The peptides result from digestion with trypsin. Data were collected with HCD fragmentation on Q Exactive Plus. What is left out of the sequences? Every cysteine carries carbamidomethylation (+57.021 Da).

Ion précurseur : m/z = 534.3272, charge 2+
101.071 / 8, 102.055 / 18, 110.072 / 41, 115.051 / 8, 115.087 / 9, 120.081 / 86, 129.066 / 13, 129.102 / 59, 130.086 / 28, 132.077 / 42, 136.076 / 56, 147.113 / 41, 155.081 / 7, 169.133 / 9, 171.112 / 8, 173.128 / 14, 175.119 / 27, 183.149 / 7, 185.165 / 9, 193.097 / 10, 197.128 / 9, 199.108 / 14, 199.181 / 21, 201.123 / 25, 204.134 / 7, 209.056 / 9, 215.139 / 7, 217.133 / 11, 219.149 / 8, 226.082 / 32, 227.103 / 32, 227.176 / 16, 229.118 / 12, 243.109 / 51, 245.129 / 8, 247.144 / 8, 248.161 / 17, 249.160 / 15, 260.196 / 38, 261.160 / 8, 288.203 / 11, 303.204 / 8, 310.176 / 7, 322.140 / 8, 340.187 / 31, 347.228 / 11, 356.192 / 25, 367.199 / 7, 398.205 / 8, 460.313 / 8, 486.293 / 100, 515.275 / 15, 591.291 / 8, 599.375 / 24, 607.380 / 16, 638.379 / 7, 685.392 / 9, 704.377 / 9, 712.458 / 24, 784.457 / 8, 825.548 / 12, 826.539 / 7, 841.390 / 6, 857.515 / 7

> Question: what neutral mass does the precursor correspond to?
The neutral mass is 1066.640 Da, from (m/z − 1.00728) × 2.

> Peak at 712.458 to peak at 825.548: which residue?
The step is 113.090; leucine or isoleucine (L/I) has residue mass 113.084 and matches it.

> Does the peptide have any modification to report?
Nope.

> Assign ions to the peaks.
147.11 [y1 +K]; 260.20 [y2 +L]; 486.29 [y4 +PE]; 599.38 [y5 +I]; 712.46 [y6 +L]; 825.55 [y7 +L]; 243.11 [b2 +NQ]; 356.19 [b3 +L]; 129.10 [y1-H2O]; 130.09 [y1-NH3]; 226.08 [b2-NH3]; 340.19 [int IPE]; 101.07 [imm Q]; 102.06 [imm E]

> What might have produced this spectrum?
NQLLIPELK [near certain]

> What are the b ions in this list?
b2 and b3.

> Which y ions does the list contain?
y1, y2, y4, y5, y6 and y7.

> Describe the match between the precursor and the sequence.
The calculated value is m/z 534.3266, and the resulting error is +1.1 ppm.

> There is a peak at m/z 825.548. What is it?
For m/z 825.548, the assignment is y7: the last 7 residues (LLIPELK), charge 1+.